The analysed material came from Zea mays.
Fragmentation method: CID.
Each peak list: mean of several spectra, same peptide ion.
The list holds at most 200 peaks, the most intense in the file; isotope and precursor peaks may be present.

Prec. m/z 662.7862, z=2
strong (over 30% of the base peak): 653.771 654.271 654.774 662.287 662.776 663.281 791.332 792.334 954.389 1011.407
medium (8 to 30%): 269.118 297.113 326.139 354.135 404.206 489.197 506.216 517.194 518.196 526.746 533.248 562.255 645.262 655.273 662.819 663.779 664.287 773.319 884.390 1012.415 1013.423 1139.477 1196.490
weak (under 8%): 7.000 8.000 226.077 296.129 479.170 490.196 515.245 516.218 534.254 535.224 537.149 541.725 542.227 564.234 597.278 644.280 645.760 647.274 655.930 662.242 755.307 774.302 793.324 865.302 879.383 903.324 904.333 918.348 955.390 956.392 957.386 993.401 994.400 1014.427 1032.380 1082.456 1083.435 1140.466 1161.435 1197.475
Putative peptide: QGGAGYEEEQEK
P(correct): 99%
Competing matches: none
Modifications: none
Formula: C54H81N15O24
Share of listed intensity explained: 82%
Assigned peaks:
m/z 226.077: b3-NH3
m/z 296.129: b4-H2O
m/z 297.113: b4-NH3
m/z 354.135: b5-NH3
m/z 404.206: y3
m/z 479.170: int GYEE
m/z 506.216: y8++
m/z 515.245: y4-H2O
m/z 516.218: b6-H2O
m/z 517.194: b6-NH3
m/z 518.196: b6-NH3 isotope
m/z 533.248: y4
m/z 534.254: y4 isotope
m/z 541.725: y9++
m/z 542.227: y9++ isotope
m/z 644.280: y5-H2O
m/z 645.262: b7-H2O
m/z 653.771: precursor-H2O++
m/z 654.271: precursor-H2O++ isotope
m/z 654.774: precursor-H2O++ 2nd isotope
m/z 655.273: precursor-H2O++ 3rd isotope
m/z 662.776: precursor++
m/z 663.281: precursor++ isotope
m/z 663.779: precursor++ 2nd isotope
m/z 664.287: precursor++ 3rd isotope
m/z 773.319: y6-H2O
m/z 774.302: b8-H2O
m/z 791.332: y6
m/z 792.334: y6 isotope
m/z 793.324: y6 2nd isotope
m/z 903.324: b9-H2O
m/z 904.333: b9-NH3
m/z 954.389: y7
m/z 955.390: y7 isotope
m/z 956.392: y7 2nd isotope
m/z 957.386: y7 3rd isotope
m/z 993.401: y8-H2O
m/z 994.400: y8-H2O isotope
m/z 1011.407: y8
m/z 1012.415: y8 isotope
m/z 1013.423: y8 2nd isotope
m/z 1014.427: y8 3rd isotope
m/z 1032.380: b10-NH3
m/z 1082.456: y9
m/z 1139.477: y10
m/z 1140.466: y10 isotope
m/z 1161.435: b11-NH3
m/z 1196.490: y11
m/z 1197.475: y11 isotope